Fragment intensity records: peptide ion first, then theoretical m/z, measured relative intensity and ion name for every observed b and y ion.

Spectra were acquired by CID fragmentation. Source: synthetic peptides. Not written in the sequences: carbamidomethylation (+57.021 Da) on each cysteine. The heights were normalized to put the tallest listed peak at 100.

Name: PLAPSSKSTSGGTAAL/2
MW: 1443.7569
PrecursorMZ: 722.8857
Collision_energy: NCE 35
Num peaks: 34
211.14 9 b(2)
282.18 45 b(3)
379.23 3 b(4)
435.24 1 b(9)++
466.27 5 b(5)
478.76 2 b(10)++
489.27 3 y(6)
490.26 2 y(11)++
507.27 1 b(11)++
533.77 3 y(12)++
553.30 8 b(6)
576.30 6 y(7)
582.30 27 y(13)++
586.30 9 b(13)++
617.82 40 y(14)++
621.82 23 b(14)++
657.34 43 b(15)++
674.36 14 y(15)++
677.35 15 y(8)
681.39 17 b(7)
764.38 7 y(9)
768.43 4 b(8)
869.47 9 b(9)
892.47 5 y(10)
956.50 10 b(10)
979.51 5 y(11)
1013.53 5 b(11)
1066.54 4 y(12)
1070.55 3 b(12)
1163.59 100 y(13)
1171.60 9 b(13)
1234.63 24 y(14)
1242.63 3 b(14)
1347.71 2 y(15)

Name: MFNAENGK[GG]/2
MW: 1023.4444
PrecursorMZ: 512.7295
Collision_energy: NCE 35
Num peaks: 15
261.16 12 y(1)
279.12 36 b(2)
318.18 22 y(2)
373.68 2 y(6)++
393.16 18 b(3)
432.22 25 y(3)
447.21 17 y(7)++
464.20 18 b(4)
561.26 17 y(4)
593.24 16 b(5)
632.30 27 y(5)
707.28 9 b(6)
746.34 100 y(6)
764.30 6 b(7)
893.41 20 y(7)

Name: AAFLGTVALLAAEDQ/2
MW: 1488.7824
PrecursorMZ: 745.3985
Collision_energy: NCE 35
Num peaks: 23
262.10 12 y(2)
290.15 3 b(3)
391.15 8 y(3)
403.23 5 b(4)
460.26 2 b(5)
462.18 41 y(4)
533.22 81 y(5)
561.30 7 b(6)
646.30 64 y(6)
660.37 22 b(7)
731.41 19 b(8)
759.39 17 y(7)
830.43 40 y(8)
844.49 56 b(9)
929.49 12 y(9)
957.58 100 b(10)
1028.61 63 b(11)
1030.54 4 y(10)
1087.56 12 y(11)
1099.65 20 b(12)
1200.65 7 y(12)
1228.69 14 b(13)
1343.72 11 b(14)

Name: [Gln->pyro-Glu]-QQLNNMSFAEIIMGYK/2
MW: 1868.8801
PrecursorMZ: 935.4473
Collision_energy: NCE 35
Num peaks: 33
310.18 2 y(2)
353.18 2 b(3)
367.20 15 y(3)
462.75 2 y(8)++
467.22 3 b(4)
498.24 26 y(4)
536.28 2 y(9)++
579.80 3 y(10)++
581.27 23 b(5)
611.32 34 y(5)
645.32 2 y(11)++
702.34 2 y(12)++
712.31 100 b(6)
724.41 28 y(6)
759.36 6 y(13)++
799.34 15 b(7)
815.90 8 y(14)++
853.45 24 y(7)
879.93 5 y(15)++
924.49 24 y(8)
946.41 2 b(8)
1017.45 12 b(9)
1071.55 25 y(9)
1146.49 12 b(10)
1158.59 64 y(10)
1259.57 13 b(11)
1289.63 18 y(11)
1372.66 18 b(12)
1403.67 6 y(12)
1503.70 6 b(13)
1517.71 3 y(13)
1560.72 3 b(14)
1723.78 11 b(15)